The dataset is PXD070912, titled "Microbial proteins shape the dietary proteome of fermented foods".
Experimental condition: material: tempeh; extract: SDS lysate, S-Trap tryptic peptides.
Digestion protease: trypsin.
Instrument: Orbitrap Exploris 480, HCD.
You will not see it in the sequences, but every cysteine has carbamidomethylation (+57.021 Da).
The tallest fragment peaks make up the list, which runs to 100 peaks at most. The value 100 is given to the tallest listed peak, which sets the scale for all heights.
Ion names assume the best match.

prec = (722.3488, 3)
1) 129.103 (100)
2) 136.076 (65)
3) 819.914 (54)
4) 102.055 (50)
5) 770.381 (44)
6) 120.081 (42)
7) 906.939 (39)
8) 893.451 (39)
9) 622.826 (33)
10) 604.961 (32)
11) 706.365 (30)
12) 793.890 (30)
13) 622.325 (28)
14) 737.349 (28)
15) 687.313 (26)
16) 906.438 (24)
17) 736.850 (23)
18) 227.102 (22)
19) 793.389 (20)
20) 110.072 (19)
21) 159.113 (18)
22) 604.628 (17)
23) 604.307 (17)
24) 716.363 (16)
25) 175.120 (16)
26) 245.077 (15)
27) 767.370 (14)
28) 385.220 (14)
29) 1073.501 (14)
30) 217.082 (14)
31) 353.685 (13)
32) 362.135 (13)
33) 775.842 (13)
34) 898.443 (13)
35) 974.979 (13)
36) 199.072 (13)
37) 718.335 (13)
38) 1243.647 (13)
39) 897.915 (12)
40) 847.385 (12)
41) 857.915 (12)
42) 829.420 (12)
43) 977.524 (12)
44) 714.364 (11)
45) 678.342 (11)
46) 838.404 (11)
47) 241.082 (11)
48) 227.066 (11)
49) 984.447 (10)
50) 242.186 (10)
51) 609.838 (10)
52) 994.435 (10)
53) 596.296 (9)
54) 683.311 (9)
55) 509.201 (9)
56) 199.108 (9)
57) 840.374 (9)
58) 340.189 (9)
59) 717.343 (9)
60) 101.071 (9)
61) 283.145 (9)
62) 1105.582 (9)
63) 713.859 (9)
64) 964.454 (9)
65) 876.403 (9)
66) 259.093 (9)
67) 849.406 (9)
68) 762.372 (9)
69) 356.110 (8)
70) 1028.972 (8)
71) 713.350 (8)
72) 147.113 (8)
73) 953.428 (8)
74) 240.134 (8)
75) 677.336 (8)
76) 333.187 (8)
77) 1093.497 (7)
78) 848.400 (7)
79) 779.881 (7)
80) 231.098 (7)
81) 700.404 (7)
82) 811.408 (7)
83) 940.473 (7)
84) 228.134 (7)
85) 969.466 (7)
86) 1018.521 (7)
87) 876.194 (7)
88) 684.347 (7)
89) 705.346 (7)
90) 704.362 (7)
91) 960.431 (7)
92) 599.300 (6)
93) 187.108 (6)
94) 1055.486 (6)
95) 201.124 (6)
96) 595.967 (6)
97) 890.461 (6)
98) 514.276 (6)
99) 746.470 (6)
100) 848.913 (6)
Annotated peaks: 101.071 is imm(Q) | 102.055 is a1 | 120.081 is imm(F) | 136.076 is imm(Y) | 175.120 is y1 | 199.072 is b2-H2O | 217.082 is b2 | 362.135 is b3-H2O | 385.220 is int QQK | 509.201 is b4-H2O | 595.967 is y16+++ | 596.296 is y16+++ isotope | 622.325 is y11++ | 622.826 is y11++ isotope | 713.350 is y13-NH3++ | 762.372 is y7 | 770.381 is y14++ | 811.408 is y15-NH3++ | 819.914 is y15++ | 890.461 is y8 | 893.451 is y16++ | 974.979 is y17++ | 1018.521 is y9 | 1243.647 is y11
Best match: ESYFVD(-18.01)AQPQQKEEGSKGR
Confidence: 85%
Modifications: dehydration on D6
Matched intensity: 34%
Precursor neutral mass: 2164.025 Da
Order not shown by the fragments: E1-S2, D6-Q8, P9-Q10, E13-G18